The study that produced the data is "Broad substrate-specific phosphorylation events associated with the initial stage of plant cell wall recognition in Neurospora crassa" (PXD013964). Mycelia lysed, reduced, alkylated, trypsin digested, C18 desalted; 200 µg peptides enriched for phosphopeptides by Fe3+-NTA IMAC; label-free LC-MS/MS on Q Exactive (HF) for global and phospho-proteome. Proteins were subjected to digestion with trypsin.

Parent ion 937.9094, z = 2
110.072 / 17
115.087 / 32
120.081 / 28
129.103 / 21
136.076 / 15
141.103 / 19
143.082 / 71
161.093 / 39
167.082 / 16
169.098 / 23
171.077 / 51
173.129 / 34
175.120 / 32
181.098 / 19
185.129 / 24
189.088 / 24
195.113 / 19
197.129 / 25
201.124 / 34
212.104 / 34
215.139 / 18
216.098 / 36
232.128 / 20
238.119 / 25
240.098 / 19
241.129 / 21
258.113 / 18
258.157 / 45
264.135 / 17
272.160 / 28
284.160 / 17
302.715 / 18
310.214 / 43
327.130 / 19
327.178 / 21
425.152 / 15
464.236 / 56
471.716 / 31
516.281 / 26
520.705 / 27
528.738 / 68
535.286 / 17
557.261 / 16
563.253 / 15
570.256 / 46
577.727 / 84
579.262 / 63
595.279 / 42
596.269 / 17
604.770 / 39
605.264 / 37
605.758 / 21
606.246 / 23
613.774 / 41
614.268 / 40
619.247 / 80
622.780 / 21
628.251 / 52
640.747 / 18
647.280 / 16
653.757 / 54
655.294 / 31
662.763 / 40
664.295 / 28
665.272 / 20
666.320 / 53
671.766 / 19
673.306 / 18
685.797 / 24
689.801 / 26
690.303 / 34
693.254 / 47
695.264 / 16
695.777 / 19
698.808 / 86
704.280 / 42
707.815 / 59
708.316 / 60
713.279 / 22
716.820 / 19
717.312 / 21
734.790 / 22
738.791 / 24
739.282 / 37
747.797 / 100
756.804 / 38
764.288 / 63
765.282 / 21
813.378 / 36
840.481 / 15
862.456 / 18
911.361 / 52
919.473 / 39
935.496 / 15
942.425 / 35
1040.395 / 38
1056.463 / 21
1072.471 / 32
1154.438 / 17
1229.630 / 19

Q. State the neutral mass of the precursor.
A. Result 1873.804 Da; calc: (m/z − 1.00728) × 2.

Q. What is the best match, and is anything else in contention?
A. TRS(ph)HMAFENTSTSIAAA (confidence 0.90); else T(ph)RSHMAFENTSTSIAAA (confidence 0.05)
Positional isomers that this scan does not fully resolve.

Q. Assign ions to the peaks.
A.
577.73 → b9++
619.25 → b10-H2O++
143.08 → y2-H2O
528.74 → b9-H3PO4++
579.26 → b10-H3PO4++
764.29 → b6
464.24 → b4-H3PO4
666.32 → b6-H3PO4
628.25 → b10++
911.36 → b7
693.25 → b5
258.16 → b2
595.28 → b5-H3PO4
662.76 → b11-H2O++
161.09 → y2
756.80 → b13-H2O++
1040.40 → b8
813.38 → b7-H3PO4
942.43 → b8-H3PO4
471.72 → b8-H3PO4++
120.08 → imm F
272.16 → SIA internal
520.71 → b8++
713.28 → b12-H2O++
1056.46 → b9-H3PO4
717.31 → y14-NH3++
622.78 → b11-H3PO4++
327.18 → b3-H3PO4
241.13 → b2-NH3
232.13 → y3
716.82 → b13-H3PO4++
671.77 → b11++
673.31 → b12-H3PO4++
1154.44 → b9
110.07 → imm H
425.15 → b3

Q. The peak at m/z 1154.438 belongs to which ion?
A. At m/z 1154.438: b9, corresponding to the first 9 residues (TRSHMAFEN), charge 1+.